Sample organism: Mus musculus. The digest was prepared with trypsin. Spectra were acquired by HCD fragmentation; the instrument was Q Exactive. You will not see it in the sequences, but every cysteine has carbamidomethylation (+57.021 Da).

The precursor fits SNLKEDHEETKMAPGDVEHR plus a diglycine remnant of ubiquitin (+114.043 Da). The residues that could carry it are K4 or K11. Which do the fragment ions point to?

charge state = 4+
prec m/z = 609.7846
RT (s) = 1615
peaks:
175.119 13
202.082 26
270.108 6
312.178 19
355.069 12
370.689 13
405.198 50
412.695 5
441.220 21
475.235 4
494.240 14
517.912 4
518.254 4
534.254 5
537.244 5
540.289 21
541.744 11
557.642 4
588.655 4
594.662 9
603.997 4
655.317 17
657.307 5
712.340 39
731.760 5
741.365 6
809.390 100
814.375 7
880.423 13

ion(s): b7++ at 412.695 and b9++ at 541.744 | fits: K11 | does not fit: K4. The site turns out to be K11: SNLKEDHEETK[+114.0429]MAPGDVEHR.

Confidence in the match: good, 85%
Other possibilities: SNLK[+114.0429]EDHEETKMAPGDVEHR, speculative, 15%
Ion assignments (best match): 809.390 = y7, 405.198 = y7++, 712.340 = y6, 202.082 = b2, 441.220 = y3, 540.289 = y4, 312.178 = y2, 655.317 = y5, 175.119 = y1, 880.423 = y8, 541.744 = b9++, 814.375 = b13++, 270.108 = int PGD, 412.695 = b7++, 475.235 = int TK[+114.0429]M